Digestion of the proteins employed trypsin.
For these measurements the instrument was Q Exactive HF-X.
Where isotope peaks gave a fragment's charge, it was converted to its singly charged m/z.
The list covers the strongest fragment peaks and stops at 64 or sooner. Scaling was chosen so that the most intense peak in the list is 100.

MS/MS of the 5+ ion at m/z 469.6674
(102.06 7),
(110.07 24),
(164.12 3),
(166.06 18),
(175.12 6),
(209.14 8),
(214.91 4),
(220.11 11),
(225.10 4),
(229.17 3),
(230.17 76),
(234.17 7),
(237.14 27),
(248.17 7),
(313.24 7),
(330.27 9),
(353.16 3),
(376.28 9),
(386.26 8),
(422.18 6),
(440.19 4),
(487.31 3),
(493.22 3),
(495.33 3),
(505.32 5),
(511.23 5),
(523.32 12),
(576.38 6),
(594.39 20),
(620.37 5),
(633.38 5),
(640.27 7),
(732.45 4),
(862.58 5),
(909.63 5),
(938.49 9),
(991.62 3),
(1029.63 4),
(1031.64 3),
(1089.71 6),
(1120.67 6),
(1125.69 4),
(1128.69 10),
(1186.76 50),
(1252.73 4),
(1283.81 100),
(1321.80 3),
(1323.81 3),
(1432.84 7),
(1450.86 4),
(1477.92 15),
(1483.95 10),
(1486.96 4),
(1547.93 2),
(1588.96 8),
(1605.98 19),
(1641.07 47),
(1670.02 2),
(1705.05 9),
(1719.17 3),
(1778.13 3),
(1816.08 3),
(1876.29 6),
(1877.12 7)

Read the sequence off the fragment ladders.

The precursor appears at m/z 469.6674 with charge 5+; its neutral mass is 2343.301 Da.

y ladder (C-terminus first), start = water + proton (19.018):
y1 376.28: +357.26 = K(+229.16)
y3 862.58: +486.30 = a gap consistent with E + K(+229.16)
y4 991.62: +129.04 = E
y5 1120.67: +129.05 = E
y6 1477.92: +357.25 = K(+229.16)
y7 1605.98: +128.06 = Q
y8 1705.05: +99.07 = V
From the final y ion to the whole peptide (MH+): 639.26 = a stretch that the mass alone does not identify

b ions: N-terminus first, starting mass one proton (1.007):
b2 225.10: +224.09 = a gap consistent with H + S
b? 353.16: +128.06 = a gap consistent with Q, or A + G
b? 440.19: +87.03 = S
b? 511.23: +71.04 = A
b? 640.27: +129.04 = E

Partial sequence: [gap 224.09][gap 128.06]SAEVQK(+229.16)EE[gap 486.30]K(+229.16).

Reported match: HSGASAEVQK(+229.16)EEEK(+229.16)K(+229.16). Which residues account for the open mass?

Gap 224.09 -> HS (224.091)
Gap 128.06 -> GA (128.059)
Gap 486.30 -> EK(+229.16) (486.300)
The peptide's calculated mass is 2343.300 Da.

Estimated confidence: fairly high, 95%
Peak labels:
- imm E, 102.06
- imm H, 110.07
- b2, 225.10
- tag ion, 230.17
- b4, 353.16
- y1, 376.28
- b5-H2O, 422.18
- b5, 440.19
- y4-H2O 2+, 487.31
- b6-H2O, 493.22
- b6, 511.23
- b7, 640.27
- y3, 862.58
- y4, 991.62
- y5, 1120.67
- y6, 1477.92
- y7-NH3, 1588.96
- y7, 1605.98
- y8, 1705.05
- y9-H2O, 1816.08